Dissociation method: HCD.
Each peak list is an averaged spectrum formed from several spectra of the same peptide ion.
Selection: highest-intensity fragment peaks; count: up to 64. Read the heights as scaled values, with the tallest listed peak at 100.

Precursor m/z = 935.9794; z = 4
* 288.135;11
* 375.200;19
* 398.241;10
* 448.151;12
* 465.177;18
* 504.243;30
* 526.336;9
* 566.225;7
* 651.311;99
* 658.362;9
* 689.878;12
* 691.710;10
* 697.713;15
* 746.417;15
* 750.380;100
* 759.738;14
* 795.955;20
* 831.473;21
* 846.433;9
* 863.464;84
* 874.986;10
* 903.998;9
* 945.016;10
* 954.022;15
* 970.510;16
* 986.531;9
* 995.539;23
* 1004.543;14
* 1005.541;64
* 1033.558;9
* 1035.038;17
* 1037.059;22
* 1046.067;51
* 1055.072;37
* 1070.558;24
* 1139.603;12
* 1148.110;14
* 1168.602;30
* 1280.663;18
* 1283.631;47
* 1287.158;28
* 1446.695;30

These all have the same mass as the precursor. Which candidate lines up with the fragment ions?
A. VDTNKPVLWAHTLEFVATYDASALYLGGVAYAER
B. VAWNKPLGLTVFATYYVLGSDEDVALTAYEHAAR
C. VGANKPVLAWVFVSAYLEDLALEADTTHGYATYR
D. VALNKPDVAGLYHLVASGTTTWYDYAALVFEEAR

Best fit: D

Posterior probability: 99%
Assigned peaks: 288.135 [int TW], 375.200 [y3+], 398.241 [b4+], 465.177 [int WYD], 504.243 [y4+], 526.336 [b5+], 566.225 [int TWYD], 651.311 [y5+], 689.878 [b13++], 746.417 [b14++], 750.380 [y6+], 795.955 [b15++], 831.473 [b16++], 846.433 [y7-NH3+], 863.464 [y7+], 874.986 [b17++], 945.016 [b19-H2O++], 954.022 [b19++], 995.539 [b20-H2O++], 1004.543 [b20++], 1005.541 [y9+], 1046.067 [b21-H2O++], 1055.072 [b21++], 1139.603 [b22-NH3++], 1148.110 [b22++], 1168.602 [y10+], 1283.631 [y11+], 1287.158 [b24++], 1446.695 [y12+]